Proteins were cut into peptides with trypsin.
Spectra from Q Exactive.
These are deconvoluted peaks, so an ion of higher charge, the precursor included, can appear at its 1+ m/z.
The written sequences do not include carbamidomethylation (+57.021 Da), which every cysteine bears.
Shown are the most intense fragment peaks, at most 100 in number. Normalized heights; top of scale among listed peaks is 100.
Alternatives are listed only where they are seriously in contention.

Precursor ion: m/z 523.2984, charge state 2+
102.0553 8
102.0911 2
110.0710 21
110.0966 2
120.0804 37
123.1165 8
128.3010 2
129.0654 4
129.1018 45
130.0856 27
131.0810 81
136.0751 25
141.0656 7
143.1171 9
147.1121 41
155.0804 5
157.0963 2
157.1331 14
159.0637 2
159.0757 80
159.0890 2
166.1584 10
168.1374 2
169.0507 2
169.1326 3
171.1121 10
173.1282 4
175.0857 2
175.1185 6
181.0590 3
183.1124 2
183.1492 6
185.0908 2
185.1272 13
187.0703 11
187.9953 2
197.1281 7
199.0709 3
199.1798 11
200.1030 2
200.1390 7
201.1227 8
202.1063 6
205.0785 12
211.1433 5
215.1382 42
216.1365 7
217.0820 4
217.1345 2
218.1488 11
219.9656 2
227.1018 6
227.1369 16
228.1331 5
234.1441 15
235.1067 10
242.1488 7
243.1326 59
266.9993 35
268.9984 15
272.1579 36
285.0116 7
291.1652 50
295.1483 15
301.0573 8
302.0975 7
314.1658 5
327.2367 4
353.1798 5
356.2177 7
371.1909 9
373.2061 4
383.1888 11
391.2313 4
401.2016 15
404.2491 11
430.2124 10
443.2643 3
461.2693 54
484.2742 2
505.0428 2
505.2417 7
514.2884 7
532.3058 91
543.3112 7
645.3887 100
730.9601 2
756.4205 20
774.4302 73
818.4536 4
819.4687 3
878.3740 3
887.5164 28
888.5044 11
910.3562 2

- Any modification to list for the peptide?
  Negative.

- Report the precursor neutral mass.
  1044.582 Da, where the mass equals 2 times (m/z − 1.00728).

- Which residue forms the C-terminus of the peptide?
  Lysine, written K.

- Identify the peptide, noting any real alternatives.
  1. TGIEIVTNAK (confidence 99%)

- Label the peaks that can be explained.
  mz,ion
147.1121,y1
218.1488,y2
532.3058,y5
645.3887,y6
774.4302,y7
887.5164,y8
159.0757,b2
272.1579,b3
401.2016,b4
514.2884,b5
129.1018,y1-H2O
130.0856,y1-NH3
200.1390,y2-H2O
201.1227,y2-NH3
756.4205,y7-H2O
141.0656,b2-H2O
383.1888,b4-H2O
131.0810,a2
373.2061,a4
143.1171,internal-GI-CO
171.1121,internal-GI
215.1382,internal-IE-CO
243.1326,internal-IE
356.2177,internal-IEI
102.0553,immonium E

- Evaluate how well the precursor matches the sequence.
  theoretical_mz=523.2980; error=+0.7 ppm.

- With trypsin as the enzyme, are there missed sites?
  No missed sites.

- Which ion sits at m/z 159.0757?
  m/z 159.0757 is assigned as b2, that is, the first 2 residues (TG), charge 1+.

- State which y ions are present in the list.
  y1, y2, y5, y6, y7 and y8.